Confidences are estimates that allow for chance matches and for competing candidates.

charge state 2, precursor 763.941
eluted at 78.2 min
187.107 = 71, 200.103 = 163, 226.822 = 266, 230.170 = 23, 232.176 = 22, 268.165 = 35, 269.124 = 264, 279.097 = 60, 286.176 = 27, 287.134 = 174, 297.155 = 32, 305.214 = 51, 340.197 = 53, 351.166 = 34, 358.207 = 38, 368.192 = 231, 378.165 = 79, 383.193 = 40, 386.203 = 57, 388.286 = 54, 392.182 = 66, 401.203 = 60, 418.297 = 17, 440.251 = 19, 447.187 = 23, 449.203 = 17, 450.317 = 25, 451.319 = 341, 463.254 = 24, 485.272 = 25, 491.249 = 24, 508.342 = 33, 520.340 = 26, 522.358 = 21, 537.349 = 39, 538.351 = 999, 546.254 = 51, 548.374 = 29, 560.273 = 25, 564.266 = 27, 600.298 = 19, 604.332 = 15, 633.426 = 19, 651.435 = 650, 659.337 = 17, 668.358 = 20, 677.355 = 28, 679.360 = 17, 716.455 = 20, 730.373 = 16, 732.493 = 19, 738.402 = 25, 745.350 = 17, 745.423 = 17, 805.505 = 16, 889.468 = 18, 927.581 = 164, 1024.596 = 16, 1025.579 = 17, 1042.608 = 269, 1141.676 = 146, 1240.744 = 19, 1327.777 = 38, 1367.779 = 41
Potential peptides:
  AQSVVDYLISK(tmtpro): 99%
Mods: a TMTpro tag on K11; Calculated monoisotopic mass: 1525.8676 Da; Bonds covered: 8 of 10; Precursor neutral mass: 1525.867 Da; Order taken from the database: A1-Q2, Y7-L8
Explained peaks: 451.319 y1 +K(tmtpro), 538.351 y2 +S, 651.435 y3 +I, 927.581 y5 +YL, 1042.608 y6 +D, 1141.676 y7 +V, 1240.744 y8 +V, 1327.777 y9 +S, 200.103 b2 +AQ, 287.134 b3 +S, 386.203 b4 +V, 485.272 b5 +V, 600.298 b6 +D, 520.340 y2-H2O, 633.426 y3-H2O, 1024.596 y6-H2O, 1025.579 y6-NH3, 269.124 b3-H2O, 368.192 b4-H2O, 745.350 b7-H2O, 358.207 a4, 187.107 int. SV, 268.165 int. SVV-H2O, 279.097 int. DY, 286.176 int. SVV, 378.165 int. VDY, 392.182 int. DYL, 401.203 int. SVVD, 491.249 int. VDYL, 305.214 tag ion

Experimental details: Enzyme: trypsin. Run on Orbitrap Fusion Lumos.